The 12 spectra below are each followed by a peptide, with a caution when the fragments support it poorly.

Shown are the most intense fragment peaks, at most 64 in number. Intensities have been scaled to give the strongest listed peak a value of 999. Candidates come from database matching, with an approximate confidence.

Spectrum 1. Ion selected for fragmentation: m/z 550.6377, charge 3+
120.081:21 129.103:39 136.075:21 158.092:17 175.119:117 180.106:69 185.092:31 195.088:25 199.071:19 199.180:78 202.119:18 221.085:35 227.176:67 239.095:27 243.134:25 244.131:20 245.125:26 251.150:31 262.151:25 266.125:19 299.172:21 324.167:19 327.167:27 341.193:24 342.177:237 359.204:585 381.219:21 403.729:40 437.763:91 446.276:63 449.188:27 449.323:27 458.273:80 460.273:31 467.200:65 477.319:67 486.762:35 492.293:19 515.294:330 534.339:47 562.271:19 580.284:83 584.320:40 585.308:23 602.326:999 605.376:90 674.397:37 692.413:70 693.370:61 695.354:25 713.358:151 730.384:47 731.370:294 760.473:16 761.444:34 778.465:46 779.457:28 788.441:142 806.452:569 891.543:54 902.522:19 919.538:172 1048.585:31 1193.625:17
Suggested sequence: unknown
Neutral mass: 1648.891 Da

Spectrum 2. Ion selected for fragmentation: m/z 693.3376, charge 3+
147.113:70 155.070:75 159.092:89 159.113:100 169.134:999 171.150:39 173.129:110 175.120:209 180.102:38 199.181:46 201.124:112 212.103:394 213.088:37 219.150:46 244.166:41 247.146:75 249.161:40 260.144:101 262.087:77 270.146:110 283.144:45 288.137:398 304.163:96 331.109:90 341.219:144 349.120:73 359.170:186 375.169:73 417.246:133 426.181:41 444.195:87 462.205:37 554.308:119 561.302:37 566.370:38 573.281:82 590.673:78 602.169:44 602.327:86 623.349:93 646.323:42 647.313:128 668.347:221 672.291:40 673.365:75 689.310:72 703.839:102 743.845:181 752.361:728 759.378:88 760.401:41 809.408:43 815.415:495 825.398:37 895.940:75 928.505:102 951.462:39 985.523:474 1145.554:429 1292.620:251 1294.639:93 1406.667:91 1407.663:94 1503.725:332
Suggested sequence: (+43.01)-LMSSLPNFC(+57.02)GIFNHLER (moderate)
Neutral mass: 2076.991 Da
Marked peaks: {"173.129": "internal SL-CO", "175.120": "y(1)+", "201.124": "internal SL", "212.103": "internal PN", "260.144": "a(2)+", "288.137": "b(2)+", "304.163": "y(2)+", "359.170": "internal PNF", "375.169": "b(3)+", "417.246": "y(3)+", "444.195": "b(4)-H2O+", "462.205": "b(4)+", "554.308": "y(4)+", "573.281": "y(9)++", "668.347": "y(5)+", "689.310": "internal PNFC(+57.02)GI", "703.839": "y(11)++", "743.845": "y(12)-NH3++", "752.361": "y(12)++", "815.415": "y(6)+", "895.940": "y(15)++", "928.505": "y(7)+", "985.523": "y(8)+", "1145.554": "y(9)+", "1292.620": "y(10)+", "1406.667": "y(11)+", "1407.663": "y(11)+ 13C", "1503.725": "y(12)+"}

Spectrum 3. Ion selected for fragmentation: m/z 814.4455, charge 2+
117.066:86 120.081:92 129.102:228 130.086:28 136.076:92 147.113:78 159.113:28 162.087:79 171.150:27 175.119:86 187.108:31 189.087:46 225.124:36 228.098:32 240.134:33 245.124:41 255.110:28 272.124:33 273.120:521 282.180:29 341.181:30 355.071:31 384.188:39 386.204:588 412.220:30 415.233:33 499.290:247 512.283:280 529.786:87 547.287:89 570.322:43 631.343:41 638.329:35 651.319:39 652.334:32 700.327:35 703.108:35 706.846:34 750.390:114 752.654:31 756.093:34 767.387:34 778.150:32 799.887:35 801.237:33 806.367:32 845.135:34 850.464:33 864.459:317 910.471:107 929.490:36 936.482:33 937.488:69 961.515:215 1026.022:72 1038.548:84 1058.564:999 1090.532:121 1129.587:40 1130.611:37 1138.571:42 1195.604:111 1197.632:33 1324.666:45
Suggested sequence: (+57.02)-SQLLAPPPPSAPPGNK (moderate)
Neutral mass: 1626.876 Da
Marked peaks: {"117.066": "a(1)+", "129.102": "y(1)-H2O+", "130.086": "y(1)-NH3+", "147.113": "y(1)+", "245.124": "a(2)+", "255.110": "b(2)-H2O+", "273.120": "b(2)+", "282.180": "internal LAP", "386.204": "b(3)+", "415.233": "y(4)+", "499.290": "b(4)+", "512.283": "y(5)+", "529.786": "y(11)++", "547.287": "internal PPPPSA", "570.322": "b(5)+", "864.459": "y(9)+", "961.515": "y(10)+", "1058.564": "y(11)+"}

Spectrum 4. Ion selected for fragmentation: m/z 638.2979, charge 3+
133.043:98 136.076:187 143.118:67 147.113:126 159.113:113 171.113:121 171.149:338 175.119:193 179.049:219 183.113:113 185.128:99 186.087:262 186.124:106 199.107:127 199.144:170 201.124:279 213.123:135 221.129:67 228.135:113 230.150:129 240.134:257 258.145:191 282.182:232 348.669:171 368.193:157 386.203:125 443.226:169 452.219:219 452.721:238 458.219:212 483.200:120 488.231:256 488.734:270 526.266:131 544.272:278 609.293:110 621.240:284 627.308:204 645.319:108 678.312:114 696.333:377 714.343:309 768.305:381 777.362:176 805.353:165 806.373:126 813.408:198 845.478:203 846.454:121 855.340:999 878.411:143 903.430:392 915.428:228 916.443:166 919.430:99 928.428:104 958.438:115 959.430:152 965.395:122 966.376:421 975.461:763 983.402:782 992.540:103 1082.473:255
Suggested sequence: (+57.02)-VTQGTTSVVQSFNRGDC(+57.02) (moderate)
Neutral mass: 1911.872 Da
Marked peaks: {"133.043": "C(cam) immonium", "171.149": "internal VV-CO", "179.049": "y(1)+", "186.087": "internal QG", "199.144": "internal VV", "228.135": "internal VQ", "230.150": "a(2)+", "240.134": "b(2)-H2O+", "258.145": "b(2)+", "368.193": "b(3)-H2O+", "386.203": "b(3)+", "443.226": "b(4)+", "483.200": "y(8)-H2O++", "526.266": "b(5)-H2O+", "544.272": "b(5)+", "621.240": "y(5)+", "627.308": "b(6)-H2O+", "645.319": "b(6)+", "714.343": "b(7)-H2O+", "768.305": "y(6)+", "813.408": "b(8)-H2O+", "855.340": "y(7)+", "965.395": "y(8)-H2O+", "966.376": "y(8)-NH3+", "983.402": "y(8)+", "1082.473": "y(9)+"}

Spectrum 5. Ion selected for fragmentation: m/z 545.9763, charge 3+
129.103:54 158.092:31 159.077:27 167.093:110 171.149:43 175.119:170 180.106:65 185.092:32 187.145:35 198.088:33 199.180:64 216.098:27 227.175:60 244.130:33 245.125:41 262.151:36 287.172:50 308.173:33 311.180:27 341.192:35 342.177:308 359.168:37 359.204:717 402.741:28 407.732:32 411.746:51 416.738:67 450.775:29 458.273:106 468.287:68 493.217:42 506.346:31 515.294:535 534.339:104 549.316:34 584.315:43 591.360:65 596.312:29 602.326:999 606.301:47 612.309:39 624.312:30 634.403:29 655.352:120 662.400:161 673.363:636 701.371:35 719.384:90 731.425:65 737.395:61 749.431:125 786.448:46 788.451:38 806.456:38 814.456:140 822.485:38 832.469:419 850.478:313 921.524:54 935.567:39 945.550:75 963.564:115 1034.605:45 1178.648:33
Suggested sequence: no peptide assigned
Neutral mass: 1634.907 Da

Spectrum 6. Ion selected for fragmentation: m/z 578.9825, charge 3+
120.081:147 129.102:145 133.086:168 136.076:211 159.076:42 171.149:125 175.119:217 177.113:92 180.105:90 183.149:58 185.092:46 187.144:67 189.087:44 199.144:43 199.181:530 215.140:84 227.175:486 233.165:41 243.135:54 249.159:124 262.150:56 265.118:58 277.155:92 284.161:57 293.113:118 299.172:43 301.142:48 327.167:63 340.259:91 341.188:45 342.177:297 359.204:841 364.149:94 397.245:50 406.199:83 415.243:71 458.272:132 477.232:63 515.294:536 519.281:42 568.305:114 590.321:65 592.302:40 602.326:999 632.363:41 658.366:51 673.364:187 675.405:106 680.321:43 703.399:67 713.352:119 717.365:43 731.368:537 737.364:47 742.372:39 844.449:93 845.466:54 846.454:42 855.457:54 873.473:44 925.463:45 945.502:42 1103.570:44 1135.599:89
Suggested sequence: unknown
Neutral mass: 1733.926 Da

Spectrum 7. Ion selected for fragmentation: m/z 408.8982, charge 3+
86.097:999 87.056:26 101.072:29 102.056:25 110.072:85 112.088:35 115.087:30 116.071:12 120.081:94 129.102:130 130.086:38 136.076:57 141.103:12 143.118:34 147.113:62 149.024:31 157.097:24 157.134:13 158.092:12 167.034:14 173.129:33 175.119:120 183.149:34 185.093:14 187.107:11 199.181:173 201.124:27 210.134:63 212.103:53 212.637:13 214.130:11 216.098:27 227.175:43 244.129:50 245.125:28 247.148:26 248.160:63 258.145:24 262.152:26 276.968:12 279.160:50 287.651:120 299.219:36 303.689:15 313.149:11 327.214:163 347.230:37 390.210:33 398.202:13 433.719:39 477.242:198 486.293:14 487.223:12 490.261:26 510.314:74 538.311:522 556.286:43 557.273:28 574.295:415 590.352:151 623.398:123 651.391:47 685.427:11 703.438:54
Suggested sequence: (+57.02)-RLPNLPSQSR (high)
Mass error: -0.6 ppm | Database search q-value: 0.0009 | Neutral mass: 1223.673 Da | Order not fixed by the main ion series: none
Marked peaks: {"86.097": "L/I immonium", "87.056": "N immonium", "101.072": "Q immonium", "112.088": "R-NH3 immonium", "157.097": "internal PS-CO", "158.092": "y(1)-NH3+", "175.119": "y(1)+", "185.093": "internal PS", "212.103": "internal PN", "212.637": "b(3)++", "214.130": "b(1)+", "216.098": "internal SQ", "245.125": "y(2)-NH3+", "262.152": "y(2)+", "287.651": "y(5)++", "299.219": "a(2)+", "313.149": "internal PSQ", "327.214": "b(2)+", "390.210": "y(3)+", "477.242": "y(4)+", "510.314": "a(4)+", "538.311": "b(4)+", "556.286": "y(5)-H2O+", "557.273": "y(5)-NH3+", "574.295": "y(5)+", "623.398": "a(5)+", "651.391": "b(5)+"}

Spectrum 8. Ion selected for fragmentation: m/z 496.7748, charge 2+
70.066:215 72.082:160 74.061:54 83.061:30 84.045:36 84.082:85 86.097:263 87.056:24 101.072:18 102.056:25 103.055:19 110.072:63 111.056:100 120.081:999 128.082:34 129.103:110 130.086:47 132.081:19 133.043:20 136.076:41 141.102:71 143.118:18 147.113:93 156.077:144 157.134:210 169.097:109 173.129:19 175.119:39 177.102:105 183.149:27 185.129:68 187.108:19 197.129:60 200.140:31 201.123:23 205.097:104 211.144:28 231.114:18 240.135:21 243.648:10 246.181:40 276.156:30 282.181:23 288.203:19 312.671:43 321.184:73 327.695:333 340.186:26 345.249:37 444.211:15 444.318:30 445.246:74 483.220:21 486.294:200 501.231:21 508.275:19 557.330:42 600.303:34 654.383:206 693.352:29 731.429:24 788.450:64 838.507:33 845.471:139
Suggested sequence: FGGGTEVVVK (high)
Mass error: +1.2 ppm | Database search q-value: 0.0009 | Neutral mass: 991.535 Da | Order not fixed by the main ion series: G4-E6
Marked peaks: {"72.082": "V immonium", "74.061": "T immonium", "84.045": "E-H2O immonium", "84.082": "K-NH3 immonium", "102.056": "E immonium", "120.081": "F immonium", "129.103": "y(1)-H2O+", "130.086": "y(1)-NH3+", "147.113": "y(1)+", "177.102": "a(2)+", "205.097": "b(2)+", "246.181": "y(2)+", "345.249": "y(3)+", "444.318": "y(4)+", "731.429": "y(7)+", "788.450": "y(8)+", "845.471": "y(9)+"}

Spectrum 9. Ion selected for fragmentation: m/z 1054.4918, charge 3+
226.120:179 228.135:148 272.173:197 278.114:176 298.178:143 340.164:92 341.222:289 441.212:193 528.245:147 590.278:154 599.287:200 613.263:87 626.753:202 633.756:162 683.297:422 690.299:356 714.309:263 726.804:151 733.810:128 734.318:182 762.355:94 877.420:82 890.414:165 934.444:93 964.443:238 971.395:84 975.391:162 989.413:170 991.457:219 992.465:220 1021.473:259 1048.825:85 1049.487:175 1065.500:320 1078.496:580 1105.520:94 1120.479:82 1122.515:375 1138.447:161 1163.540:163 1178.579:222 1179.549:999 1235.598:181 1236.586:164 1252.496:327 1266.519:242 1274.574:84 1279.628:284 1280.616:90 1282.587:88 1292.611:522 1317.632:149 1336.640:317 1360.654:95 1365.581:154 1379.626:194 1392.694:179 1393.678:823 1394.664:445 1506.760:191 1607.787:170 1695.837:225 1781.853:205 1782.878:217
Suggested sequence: TPQNSADC(+57.02)TYNLSSTLTLTSTQYNSHKE (low) or PTQNSADC(+57.02)TYNLSSTLTLTSTQYNSHKE (very low)
The order of two neighbouring residues is in doubt.
Neutral mass: 3160.454 Da
Marked peaks for the first candidate: {"441.212": "b(4)+", "528.245": "b(5)+", "599.287": "b(6)+", "714.309": "b(7)+", "975.391": "b(9)+", "1138.447": "b(10)+", "1252.496": "b(11)+", "1365.581": "b(12)+"}

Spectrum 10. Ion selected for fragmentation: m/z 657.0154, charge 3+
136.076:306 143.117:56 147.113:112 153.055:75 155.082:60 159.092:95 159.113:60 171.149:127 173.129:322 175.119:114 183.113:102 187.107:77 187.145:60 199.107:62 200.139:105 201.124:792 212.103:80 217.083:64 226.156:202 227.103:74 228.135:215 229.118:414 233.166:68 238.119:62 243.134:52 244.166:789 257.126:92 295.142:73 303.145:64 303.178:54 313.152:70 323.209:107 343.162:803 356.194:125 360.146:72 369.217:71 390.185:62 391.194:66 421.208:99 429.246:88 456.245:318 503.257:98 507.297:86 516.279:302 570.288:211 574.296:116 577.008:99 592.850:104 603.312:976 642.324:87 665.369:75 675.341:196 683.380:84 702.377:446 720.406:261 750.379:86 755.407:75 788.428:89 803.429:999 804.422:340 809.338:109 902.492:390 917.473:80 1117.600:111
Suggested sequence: (+57.02)-AQVVDLLQQELTAAEQR (low)
Neutral mass: 1968.024 Da
Marked peaks: {"175.119": "y(1)+", "257.126": "b(2)+", "303.178": "y(2)+", "356.194": "b(3)+", "503.257": "y(4)+", "570.288": "b(5)+", "574.296": "y(5)+", "665.369": "b(6)-H2O+", "675.341": "y(6)+", "683.380": "b(6)+", "788.428": "y(7)+", "917.473": "y(8)+"}

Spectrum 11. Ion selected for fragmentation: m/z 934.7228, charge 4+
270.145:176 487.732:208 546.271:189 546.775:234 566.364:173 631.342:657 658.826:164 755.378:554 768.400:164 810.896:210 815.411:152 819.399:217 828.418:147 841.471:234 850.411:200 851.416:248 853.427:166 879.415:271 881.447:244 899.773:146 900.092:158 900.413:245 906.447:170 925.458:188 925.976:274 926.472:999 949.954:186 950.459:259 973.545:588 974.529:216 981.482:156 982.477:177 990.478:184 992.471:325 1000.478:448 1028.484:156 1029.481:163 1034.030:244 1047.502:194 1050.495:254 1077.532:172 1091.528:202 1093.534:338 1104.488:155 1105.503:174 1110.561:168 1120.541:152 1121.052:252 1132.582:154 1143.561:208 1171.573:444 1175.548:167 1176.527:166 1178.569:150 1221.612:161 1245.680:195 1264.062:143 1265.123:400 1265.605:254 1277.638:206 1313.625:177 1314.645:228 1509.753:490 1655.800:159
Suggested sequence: SVRQSSGLYSLSSVVSVTSSSQPVTC(+57.02)NVAHPATNTK (moderate) or QSSGLYSLSSVVSVTSSSQPVTC(+57.02)NVAHPATNTKVDK (very low)
Another sequence also explains some of the peaks.
Neutral mass: 3734.862 Da
Marked peaks for the first candidate: {"270.145": "internal PAT", "631.342": "y(6)+", "755.378": "y(14)++", "768.400": "y(7)+", "810.896": "y(15)-NH3++", "819.399": "y(15)++", "853.427": "y(25)+++", "906.447": "y(17)++", "949.954": "y(18)++", "950.459": "y(18)++ 13C", "1000.478": "y(19)++", "1093.534": "y(21)++", "1313.625": "y(12)+", "1509.753": "y(14)+"}

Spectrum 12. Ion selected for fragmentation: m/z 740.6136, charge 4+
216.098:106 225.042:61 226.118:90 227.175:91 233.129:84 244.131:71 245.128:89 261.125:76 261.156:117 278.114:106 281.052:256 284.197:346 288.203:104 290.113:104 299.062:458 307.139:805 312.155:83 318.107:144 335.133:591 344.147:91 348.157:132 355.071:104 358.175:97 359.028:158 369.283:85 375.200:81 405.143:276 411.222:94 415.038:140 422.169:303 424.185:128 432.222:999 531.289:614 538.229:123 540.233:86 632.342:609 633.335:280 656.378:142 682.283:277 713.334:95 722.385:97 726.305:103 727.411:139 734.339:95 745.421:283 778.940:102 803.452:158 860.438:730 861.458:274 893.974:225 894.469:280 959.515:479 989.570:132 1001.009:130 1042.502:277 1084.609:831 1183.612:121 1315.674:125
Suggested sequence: (+57.02)-NYSPYYNTIDDLKDQIVDLTVGNNK (moderate)
Neutral mass: 2958.425 Da
Marked peaks: {"216.098": "internal NT", "233.129": "internal PY-CO", "244.131": "y(2)-NH3+", "261.125": "internal PY", "261.156": "y(2)+", "278.114": "internal YN", "307.139": "a(2)+", "318.107": "b(2)-NH3+", "335.133": "b(2)+", "344.147": "internal IDD", "348.157": "internal YSP", "358.175": "y(3)-NH3+", "375.200": "y(3)+", "405.143": "b(3)-NH3+", "422.169": "b(3)+", "424.185": "internal PYY", "432.222": "y(4)+", "531.289": "y(5)+", "538.229": "internal PYYN", "632.342": "y(6)+", "682.283": "b(5)+", "722.385": "y(13)++", "727.411": "y(7)-H2O+", "745.421": "y(7)+", "778.940": "y(14)++", "860.438": "y(8)+", "893.974": "y(16)++", "894.469": "y(16)++ 13C", "959.515": "y(9)+", "1001.009": "y(18)++", "1183.612": "y(11)-NH3+", "1315.674": "y(12)+"}

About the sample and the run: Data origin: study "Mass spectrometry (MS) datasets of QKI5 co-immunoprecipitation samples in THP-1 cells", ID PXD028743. Derived from Homo sapiens. Sample conditions: strain: THP-1; material: nuclear lysate; treatment: anti-QKI5 immunoprecipitation. enzyme=trypsin. Acquisition: HCD on Q Exactive.